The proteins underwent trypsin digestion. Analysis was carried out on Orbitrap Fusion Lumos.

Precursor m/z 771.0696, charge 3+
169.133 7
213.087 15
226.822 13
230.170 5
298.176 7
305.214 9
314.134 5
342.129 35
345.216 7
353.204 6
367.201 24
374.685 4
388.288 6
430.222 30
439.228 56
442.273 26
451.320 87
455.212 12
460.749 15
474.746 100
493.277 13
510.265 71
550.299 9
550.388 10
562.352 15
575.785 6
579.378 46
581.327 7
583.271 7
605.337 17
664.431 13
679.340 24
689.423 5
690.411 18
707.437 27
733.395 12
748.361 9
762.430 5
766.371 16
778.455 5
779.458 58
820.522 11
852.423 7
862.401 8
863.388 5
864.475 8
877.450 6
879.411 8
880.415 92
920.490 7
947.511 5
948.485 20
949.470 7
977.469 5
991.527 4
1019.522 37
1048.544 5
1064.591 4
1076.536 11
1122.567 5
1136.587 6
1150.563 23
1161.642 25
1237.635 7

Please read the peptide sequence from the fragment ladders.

In neutral form, the 3+ precursor at m/z 771.0696 has a mass of 2310.187 Da.

Reading the y ions from the C-terminus, with water plus a proton (19.018) as the start:
y1 451.320: +432.302 = K(+304.21)
y2 579.378: +128.058 = Q
y3 707.437: +128.059 = Q
y4 820.522: +113.085 = L/I
y6 1064.591: +244.069 = possibly D + E, or M(+15.99) + P (order not shown)
y7 1161.642: +97.051 = P
Gap from the last y ion to MH+: 1149.55 = a gap (residues unknown)

With a proton (1.007) as the starting point, the b ladder from the N-terminus reads:
b1 442.273: +441.266 = H with the terminal +304.21
b2 605.337: +163.064 = Y
b3 733.395: +128.058 = Q
b5 877.450: +144.055 = possibly G + S (order not shown)
b6 948.485: +71.035 = A
b7 1019.522: +71.037 = A
b8 1150.563: +131.041 = M

Combined: (tmtpro)-HYQ[144.055 Da]AAMP[244.069 Da]LQQK(tmtpro). These steps give only the mass of each gap. L stands for leucine or isoleucine, which have the same mass.

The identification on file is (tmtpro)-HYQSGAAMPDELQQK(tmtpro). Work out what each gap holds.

144.055 = SG (calculated 144.053)
244.069 = DE (calculated 244.070)
Total: 2310.192 Da calculated, 2310.187 Da from the precursor.

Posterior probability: 99%
Fragment annotation: [(213.09, "int. PD"), (305.21, "intact tag"), (342.13, "int. PDE"), (367.20, "b3^2+"), (430.22, "b5-H2O^2+"), (439.23, "b5^2+"), (442.27, "b1"), (451.32, "y1"), (455.21, "int. PDEL"), (474.75, "b6^2+"), (510.27, "b7^2+"), (562.35, "y2-NH3"), (575.79, "b8^2+"), (579.38, "y2"), (581.33, "y7^2+"), (583.27, "int. PDELQ"), (605.34, "b2"), (689.42, "y3-H2O"), (690.41, "y3-NH3"), (707.44, "y3"), (733.40, "b3"), (820.52, "y4"), (877.45, "b5"), (920.49, "a6"), (948.49, "b6"), (991.53, "a7"), (1019.52, "b7"), (1064.59, "y6"), (1122.57, "a8"), (1150.56, "b8"), (1161.64, "y7")]